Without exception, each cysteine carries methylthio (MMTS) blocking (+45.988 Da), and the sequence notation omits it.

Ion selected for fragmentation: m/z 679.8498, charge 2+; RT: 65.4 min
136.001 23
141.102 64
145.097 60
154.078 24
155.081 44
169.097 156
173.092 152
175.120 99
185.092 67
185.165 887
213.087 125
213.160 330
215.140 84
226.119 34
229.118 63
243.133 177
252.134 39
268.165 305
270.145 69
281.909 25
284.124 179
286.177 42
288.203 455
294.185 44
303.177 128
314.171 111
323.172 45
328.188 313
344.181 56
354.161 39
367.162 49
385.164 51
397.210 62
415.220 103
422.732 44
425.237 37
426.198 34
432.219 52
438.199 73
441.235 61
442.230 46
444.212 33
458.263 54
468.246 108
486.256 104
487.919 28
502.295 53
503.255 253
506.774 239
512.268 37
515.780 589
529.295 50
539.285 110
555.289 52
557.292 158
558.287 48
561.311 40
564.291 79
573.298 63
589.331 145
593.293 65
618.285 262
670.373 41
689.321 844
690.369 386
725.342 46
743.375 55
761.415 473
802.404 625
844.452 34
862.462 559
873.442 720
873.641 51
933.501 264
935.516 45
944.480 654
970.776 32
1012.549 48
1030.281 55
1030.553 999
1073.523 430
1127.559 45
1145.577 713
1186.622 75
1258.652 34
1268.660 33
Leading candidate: ATLEAAIADAEQR
Posterior probability: 0.99
Chemical formula: C56H95N17O22 | Monoisotopic mass: 1357.6838 Da | Precursor mass error: +0.9 ppm | Cleavages seen: 11 of 12 | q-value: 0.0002 | Observed mass: 1357.685 Da
Peak identities: a2 = 145.097; b2-H2O = 155.081; b2 = 173.092; y1 = 175.120; b3-H2O = 268.165; b3 = 286.177; y2 = 303.177; int LEA = 314.171; int TLE = 344.181; b4-H2O = 397.210; b4 = 415.220; y3 = 432.219; a5 = 458.263; b5-H2O = 468.246; b5 = 486.256; y4 = 503.255; a6 = 529.295; b6-H2O = 539.285; b6 = 557.292; y5 = 618.285; b7 = 670.373; y6 = 689.321; y7 = 802.404; y8 = 873.442; y9 = 944.480; y10 = 1073.523
Likely also present: VIDPATATSVDLR (2+), giving b2 = 213.160; y2 = 288.203; b3 = 328.188; b4 = 425.237; y4 = 502.295; y5 = 589.331; y7 = 761.415; y8 = 862.462; y9 = 933.501; y10 = 1030.553; y11 = 1145.577

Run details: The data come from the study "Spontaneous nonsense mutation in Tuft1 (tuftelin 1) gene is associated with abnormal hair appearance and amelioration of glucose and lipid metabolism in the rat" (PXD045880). Derived from Rattus norvegicus. Sample details: strain: BXH6 recombinant inbred; material: liver; genotype: Tuft1 nonsense mutant. The peptides result from digestion with trypsin. Fragment spectra were generated by HCD and measured on Orbitrap Exploris 480.